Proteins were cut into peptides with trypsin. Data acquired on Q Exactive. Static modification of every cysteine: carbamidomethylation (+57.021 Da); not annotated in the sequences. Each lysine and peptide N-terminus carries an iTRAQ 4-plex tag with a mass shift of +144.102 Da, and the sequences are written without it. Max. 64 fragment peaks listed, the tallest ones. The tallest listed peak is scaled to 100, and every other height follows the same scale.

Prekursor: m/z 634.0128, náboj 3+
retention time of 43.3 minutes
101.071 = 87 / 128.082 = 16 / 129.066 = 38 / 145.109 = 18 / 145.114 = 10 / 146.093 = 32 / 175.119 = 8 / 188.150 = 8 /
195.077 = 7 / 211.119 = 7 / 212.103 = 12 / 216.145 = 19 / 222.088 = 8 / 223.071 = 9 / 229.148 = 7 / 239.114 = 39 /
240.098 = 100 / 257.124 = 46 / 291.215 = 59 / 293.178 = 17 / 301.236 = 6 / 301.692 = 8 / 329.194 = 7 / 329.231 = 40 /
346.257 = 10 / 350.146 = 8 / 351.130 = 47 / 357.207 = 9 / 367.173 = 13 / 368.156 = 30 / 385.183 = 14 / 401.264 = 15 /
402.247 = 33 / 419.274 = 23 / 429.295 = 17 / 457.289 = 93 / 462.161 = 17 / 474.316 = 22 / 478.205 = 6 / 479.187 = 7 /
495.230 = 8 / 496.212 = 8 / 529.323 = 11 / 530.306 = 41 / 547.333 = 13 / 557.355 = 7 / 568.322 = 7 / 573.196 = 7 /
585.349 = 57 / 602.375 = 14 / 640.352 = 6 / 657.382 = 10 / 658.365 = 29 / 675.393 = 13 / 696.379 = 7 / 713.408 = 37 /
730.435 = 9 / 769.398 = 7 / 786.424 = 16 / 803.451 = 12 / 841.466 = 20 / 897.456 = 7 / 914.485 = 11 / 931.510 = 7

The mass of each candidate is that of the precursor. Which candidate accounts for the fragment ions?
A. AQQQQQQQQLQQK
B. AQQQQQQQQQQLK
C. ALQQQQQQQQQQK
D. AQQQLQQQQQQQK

Choice C, ALQQQQQQQQQQK. Matched b and y ions by option: 4 for A, 2 for B, 12 for C and 9 for D.

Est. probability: 0.99
Fragment matches: y1 = 291.215, y2 = 419.274, y3 = 547.333, y4 = 675.393, y5 = 803.451, y6 = 931.510, b1 = 216.145, b2 = 329.231, b3 = 457.289, b4 = 585.349, b5 = 713.408, b6 = 841.466, y2-H2O = 401.264, y2-NH3 = 402.247, y3-H2O = 529.323, y3-NH3 = 530.306, y4-H2O = 657.382, y4-NH3 = 658.365, y5-NH3 = 786.424, y6-NH3 = 914.485, b4-NH3 = 568.322, b5-NH3 = 696.379, a1 = 188.150, a2 = 301.236, a3 = 429.295, a4 = 557.355, internal QQ = 257.124, internal QQQ = 385.183, immonium Q = 101.071, intact tag = 145.109